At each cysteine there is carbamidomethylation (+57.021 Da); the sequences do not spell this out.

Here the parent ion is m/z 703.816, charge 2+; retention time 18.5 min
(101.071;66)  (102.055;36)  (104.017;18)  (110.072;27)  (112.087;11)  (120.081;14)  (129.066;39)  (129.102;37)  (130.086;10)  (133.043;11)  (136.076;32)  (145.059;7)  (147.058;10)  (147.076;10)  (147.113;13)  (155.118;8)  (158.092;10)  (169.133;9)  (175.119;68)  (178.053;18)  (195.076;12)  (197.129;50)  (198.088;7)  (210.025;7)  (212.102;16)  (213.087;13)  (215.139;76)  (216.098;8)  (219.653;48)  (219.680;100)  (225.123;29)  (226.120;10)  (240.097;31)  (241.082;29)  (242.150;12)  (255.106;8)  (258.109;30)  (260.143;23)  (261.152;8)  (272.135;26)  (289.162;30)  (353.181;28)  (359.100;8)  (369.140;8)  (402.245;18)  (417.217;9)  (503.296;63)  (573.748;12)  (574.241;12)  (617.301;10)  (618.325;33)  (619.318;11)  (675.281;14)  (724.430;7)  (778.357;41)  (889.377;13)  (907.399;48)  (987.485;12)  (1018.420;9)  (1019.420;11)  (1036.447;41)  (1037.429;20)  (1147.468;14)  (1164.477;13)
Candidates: {"ELQEECDTLNR": 0.99}
Formula: C55H91N17O24S | Calculated mass: 1405.6144 Da | Backbone bonds with an ion: 9 of 10 | Source protein: Structural maintenance of chromosomes protein 1, putative (PF3D7_1130700, Q8II57) | Position in protein: 808-818 | Taxon: Plasmodium falciparum | Neutral mass: 1405.617 Da | Residues the ladder does not order: E1-L2
Assigned peaks: [(101.071, "imm. Q"), (102.055, "a1"), (112.087, "imm. R-NH3"), (133.043, "imm. C(cam)"), (158.092, "y1-NH3"), (175.119, "y1"), (215.139, "a2"), (225.123, "b2-H2O"), (240.097, "int. QE-H2O"), (242.150, "int. LQ"), (258.109, "int. QE"), (272.135, "y2-NH3"), (289.162, "y2"), (353.181, "b3-H2O"), (402.245, "y3"), (503.296, "y4"), (573.748, "y9-H2O^2"), (574.241, "y9-NH3^2"), (618.325, "y5"), (778.357, "y6"), (889.377, "y7-H2O"), (907.399, "y7"), (1018.420, "y8-H2O"), (1019.420, "y8-NH3"), (1036.447, "y8"), (1147.468, "y9-NH3"), (1164.477, "y9")]

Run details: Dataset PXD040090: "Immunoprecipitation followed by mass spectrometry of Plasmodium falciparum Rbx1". Sample: Plasmodium falciparum 3D7. Proteins were proteolysed with trypsin. Mass spectrometer: Q Exactive HF. Fragmentation method: HCD.